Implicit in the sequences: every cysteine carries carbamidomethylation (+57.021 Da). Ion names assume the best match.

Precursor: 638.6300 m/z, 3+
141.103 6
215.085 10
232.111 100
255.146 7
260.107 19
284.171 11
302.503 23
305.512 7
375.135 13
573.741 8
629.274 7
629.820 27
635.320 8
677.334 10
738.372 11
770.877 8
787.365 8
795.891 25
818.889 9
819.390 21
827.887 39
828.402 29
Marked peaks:
284.17	y2 +HK
677.33	y11 2+
827.89	y13 2+ +DW
260.11	b2 +CV
375.14	b3 +D
255.15	y4-H2O 2+
795.89	y13-CH4SO 2+
818.89	y13-H2O 2+
819.39	y13-NH3 2+
232.11	a2
Proposed peptide: CVDWSM[+15.9949]NHVKNDKHK
How sure: highly likely, 90%
Formula: C80H124N26O25S2
Precursor error: +0.5 ppm
Explained intensity: 63%
Cleavages seen: 4 of 14
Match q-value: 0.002
Neutral mass: 1912.868 Da

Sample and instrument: The sample is from Nasonia vitripennis. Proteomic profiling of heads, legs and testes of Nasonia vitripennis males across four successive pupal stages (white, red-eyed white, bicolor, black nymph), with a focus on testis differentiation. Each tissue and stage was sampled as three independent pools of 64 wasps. For digestion, trypsin was used. Note that the instrument was Q Exactive HF.